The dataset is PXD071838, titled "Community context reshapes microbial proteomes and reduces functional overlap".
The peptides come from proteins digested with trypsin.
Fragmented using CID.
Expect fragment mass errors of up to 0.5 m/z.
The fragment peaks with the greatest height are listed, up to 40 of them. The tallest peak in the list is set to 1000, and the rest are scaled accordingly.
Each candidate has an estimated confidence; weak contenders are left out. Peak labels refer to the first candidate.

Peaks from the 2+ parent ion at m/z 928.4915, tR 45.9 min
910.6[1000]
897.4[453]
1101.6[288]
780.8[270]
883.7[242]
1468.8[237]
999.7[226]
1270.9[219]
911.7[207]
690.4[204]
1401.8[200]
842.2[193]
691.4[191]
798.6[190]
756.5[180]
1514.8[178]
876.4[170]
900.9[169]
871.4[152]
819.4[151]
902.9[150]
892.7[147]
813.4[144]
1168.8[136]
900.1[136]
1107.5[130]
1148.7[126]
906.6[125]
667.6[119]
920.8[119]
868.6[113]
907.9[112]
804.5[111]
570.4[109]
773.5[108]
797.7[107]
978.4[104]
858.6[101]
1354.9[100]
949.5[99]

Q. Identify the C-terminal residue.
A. Glutamine, i.e. Q.

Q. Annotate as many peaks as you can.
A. y6 690.4, y9 +PVI 999.7, y13 1401.8, y14 +L 1514.8, b5 570.4, b7 +AD 756.5, b11-18 1148.7

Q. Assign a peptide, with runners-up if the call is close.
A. NVKLDADTPVISVDNKQ
Match confidence: 99%

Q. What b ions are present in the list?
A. b5 and b7.